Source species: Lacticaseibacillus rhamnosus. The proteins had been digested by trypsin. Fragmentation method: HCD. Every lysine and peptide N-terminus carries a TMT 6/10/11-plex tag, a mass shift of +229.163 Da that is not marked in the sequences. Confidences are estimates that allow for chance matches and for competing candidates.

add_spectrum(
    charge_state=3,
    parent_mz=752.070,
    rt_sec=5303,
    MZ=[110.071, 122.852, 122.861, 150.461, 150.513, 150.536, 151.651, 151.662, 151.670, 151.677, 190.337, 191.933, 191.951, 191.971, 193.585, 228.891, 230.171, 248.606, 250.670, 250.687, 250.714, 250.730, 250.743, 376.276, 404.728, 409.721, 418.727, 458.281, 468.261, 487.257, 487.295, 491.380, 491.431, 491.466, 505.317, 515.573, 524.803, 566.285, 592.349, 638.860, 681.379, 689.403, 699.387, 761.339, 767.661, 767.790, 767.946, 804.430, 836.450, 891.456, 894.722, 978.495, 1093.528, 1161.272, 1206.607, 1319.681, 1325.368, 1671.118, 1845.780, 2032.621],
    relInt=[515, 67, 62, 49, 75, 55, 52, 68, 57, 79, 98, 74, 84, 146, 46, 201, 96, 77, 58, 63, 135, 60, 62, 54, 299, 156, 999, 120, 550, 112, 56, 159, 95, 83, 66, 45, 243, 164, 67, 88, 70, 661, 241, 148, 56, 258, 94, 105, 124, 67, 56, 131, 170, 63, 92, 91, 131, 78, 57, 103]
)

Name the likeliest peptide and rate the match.
DIPGSHVIIDSSDPSEK
ID confidence: 99%

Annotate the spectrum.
[(110.071, "imm H"), (230.171, "whole tag"), (376.276, "y1"), (409.721, "b6-H2O^2"), (418.727, "b6^2"), (458.281, "b2"), (468.261, "b7^2"), (505.317, "y2"), (524.803, "b8^2"), (592.349, "y3"), (638.860, "b10^2"), (681.379, "b5-H2O"), (689.403, "y4"), (699.387, "b5"), (804.430, "y5"), (836.450, "b6"), (891.456, "y6"), (978.495, "y7"), (1093.528, "y8"), (1206.607, "y9"), (1319.681, "y10")]